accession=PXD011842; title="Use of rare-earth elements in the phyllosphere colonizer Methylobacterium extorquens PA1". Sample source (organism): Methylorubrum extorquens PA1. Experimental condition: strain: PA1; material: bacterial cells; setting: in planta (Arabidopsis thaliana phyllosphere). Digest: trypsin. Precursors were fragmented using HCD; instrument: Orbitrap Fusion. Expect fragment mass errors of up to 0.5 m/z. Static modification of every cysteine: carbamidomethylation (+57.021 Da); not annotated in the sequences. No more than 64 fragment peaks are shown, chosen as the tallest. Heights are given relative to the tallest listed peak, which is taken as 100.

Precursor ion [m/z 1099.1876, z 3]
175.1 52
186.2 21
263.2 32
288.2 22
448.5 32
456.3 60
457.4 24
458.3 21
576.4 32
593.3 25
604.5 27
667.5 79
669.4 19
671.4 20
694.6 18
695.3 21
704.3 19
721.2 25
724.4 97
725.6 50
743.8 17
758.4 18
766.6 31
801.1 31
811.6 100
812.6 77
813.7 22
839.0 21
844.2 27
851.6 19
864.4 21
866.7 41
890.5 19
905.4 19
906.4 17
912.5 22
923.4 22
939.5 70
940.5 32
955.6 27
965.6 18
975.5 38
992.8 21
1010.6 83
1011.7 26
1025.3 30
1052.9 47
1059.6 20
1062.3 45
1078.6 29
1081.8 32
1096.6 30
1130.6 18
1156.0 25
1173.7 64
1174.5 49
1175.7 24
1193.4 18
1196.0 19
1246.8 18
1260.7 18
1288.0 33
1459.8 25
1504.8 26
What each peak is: 175.1: y1 +R, 288.2: y2 +L, 456.3: y4 +PA, 667.5: y6 +PN, 724.4: y7 +G, 811.6: y8 +S, 939.5: y9 +Q, 1010.6: y10 +A, 1173.7: y11 +Y, 1260.7: y12 +S, 1459.8: y14 +AQ, 1246.8: y23^2, 864.4: y24^3 +V, 992.8: y27^3 +QQQ, 263.2: b2 +VY, 576.4: b5 +GQQ, 704.3: b6 +Q, 457.4: y4 iso1, 725.6: y7 iso1, 940.5: y9 iso1, 1011.7: y10 iso1
What it could be:
#1 VYGQQQVM[Oxidation]AHQMSISMAQSYAQSGPNPALR via the M+1 peak (confidence 90%)
Modified residues: oxidation on M8
Elemental formula: C139H220N42O45S3
Calculated monoisotopic mass: 3293.5380 Da
Share of listed intensity explained: 45%
Backbone bonds with an ion: 16 of 29
Observed mass: 3294.541 Da (M+1 peak)
Residues whose order the peaks leave open: V1-Y2, M8-M16, A17-Q18, P25-N26, P27-A28